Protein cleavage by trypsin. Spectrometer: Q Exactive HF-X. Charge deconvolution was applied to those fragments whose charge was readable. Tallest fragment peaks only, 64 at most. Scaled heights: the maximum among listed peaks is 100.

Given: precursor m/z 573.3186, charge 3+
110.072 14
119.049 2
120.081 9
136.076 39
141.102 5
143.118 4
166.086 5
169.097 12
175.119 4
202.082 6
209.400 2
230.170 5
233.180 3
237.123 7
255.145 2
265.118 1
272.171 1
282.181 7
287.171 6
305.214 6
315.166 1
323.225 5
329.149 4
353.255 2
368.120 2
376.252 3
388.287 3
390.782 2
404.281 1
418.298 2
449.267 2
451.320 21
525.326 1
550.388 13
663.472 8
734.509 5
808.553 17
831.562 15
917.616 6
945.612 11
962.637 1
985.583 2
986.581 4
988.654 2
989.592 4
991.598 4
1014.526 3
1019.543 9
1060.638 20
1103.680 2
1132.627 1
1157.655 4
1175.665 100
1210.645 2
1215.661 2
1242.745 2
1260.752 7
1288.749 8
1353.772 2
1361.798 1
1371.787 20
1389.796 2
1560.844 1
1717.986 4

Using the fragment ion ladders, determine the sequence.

At charge 3+, a precursor m/z of 573.3186 gives a neutral mass of 1716.934 Da.

b ions in order from the N-terminus, measured from a proton (1.007):
b1 376.252: +375.245 = A with the terminal +304.21
b2 808.553: +432.301 = K(+304.21)
b3 945.612: +137.059 = H
b4 1060.638: +115.026 = D
b5 1175.665: +115.027 = D
b6 1288.749: +113.084 = L/I
b7 1389.796: +101.047 = T
Gap from the last b ion to MH+ - H2O: 310.13 = a gap (could be F + Y, in either order)

Combined: [TMTpro]-AK[TMTpro]HDDLT[gap 310.13]. These steps give only the mass of each gap. L is written for L/I.

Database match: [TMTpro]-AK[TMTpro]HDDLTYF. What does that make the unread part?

YF accounts for the 310.13 gap (calc. 310.132).
Whole peptide: calculated 1716.933 Da, measured 1716.934.

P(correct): 99%
Ion assignments: {"y1": 166.086, "y2": 329.149, "b1": 376.252, "b2": 808.553, "b3": 945.612, "b4": 1060.638, "b5": 1175.665, "b6": 1288.749, "b7": 1389.796, "b5-H2O": 1157.655, "b7-H2O": 1371.787, "a3": 917.616, "a6": 1260.752, "a7": 1361.798, "internal-TY-CO": 237.123, "internal-TY": 265.118, "internal-HDD": 368.120, "immonium H": 110.072, "immonium F": 120.081, "immonium Y": 136.076, "whole tag": 305.214}